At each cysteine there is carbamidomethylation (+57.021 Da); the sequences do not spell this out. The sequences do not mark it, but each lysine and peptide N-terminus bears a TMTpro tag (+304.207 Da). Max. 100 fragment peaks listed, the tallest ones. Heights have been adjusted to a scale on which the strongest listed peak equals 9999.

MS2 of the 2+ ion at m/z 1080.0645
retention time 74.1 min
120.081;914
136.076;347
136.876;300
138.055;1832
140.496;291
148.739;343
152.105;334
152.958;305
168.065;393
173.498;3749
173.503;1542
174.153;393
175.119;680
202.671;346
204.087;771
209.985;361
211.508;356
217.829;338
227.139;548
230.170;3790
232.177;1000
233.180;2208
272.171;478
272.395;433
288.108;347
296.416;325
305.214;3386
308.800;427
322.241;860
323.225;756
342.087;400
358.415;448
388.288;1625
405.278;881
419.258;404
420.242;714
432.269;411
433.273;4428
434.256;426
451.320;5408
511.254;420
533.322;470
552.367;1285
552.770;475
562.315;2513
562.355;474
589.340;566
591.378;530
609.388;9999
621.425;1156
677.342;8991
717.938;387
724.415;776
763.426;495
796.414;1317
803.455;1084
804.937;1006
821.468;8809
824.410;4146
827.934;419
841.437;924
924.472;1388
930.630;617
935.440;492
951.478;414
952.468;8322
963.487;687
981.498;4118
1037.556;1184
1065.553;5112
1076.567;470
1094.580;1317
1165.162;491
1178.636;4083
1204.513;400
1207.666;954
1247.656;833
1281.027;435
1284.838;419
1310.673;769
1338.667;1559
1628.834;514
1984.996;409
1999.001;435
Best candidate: QEDFQLLCPDGTK [confident]
Mods: only the fixed ones
Error: -3.8 ppm
Explained intensity: 68%
Cleavages seen: 12 of 12
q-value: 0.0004
Precursor neutral mass: 2158.114 Da
Peak annotations: 451.320 -> y1 +K | 552.367 -> y2 +T | 609.388 -> y3 +G | 724.415 -> y4 +D | 821.468 -> y5 +P | 981.498 -> y6 +C | 1094.580 -> y7 +L | 1207.666 -> y8 +L | 433.273 -> b1 +Q | 562.315 -> b2 +E | 677.342 -> b3 +D | 824.410 -> b4 +F | 952.468 -> b5 +Q | 1065.553 -> b6 +L | 1178.636 -> b7 +L | 1338.667 -> b8 +C | 591.378 -> y3-H2O | 803.455 -> y5-H2O | 963.487 -> y6-H2O | 1076.567 -> y7-H2O | 935.440 -> b5-NH3 | 405.278 -> a1 | 796.414 -> a4 | 924.472 -> a5 | 1037.556 -> a6 | 1310.673 -> a8 | 120.081 -> F immonium | 305.214 -> whole tag

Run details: The sample was obtained from Rattus norvegicus. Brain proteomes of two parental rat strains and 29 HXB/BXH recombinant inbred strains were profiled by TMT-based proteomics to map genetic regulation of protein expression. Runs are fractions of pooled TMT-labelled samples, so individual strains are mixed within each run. Experimental condition: material: whole brain. The digesting enzyme was trypsin. Spectra were recorded on Orbitrap Fusion using HCD fragmentation.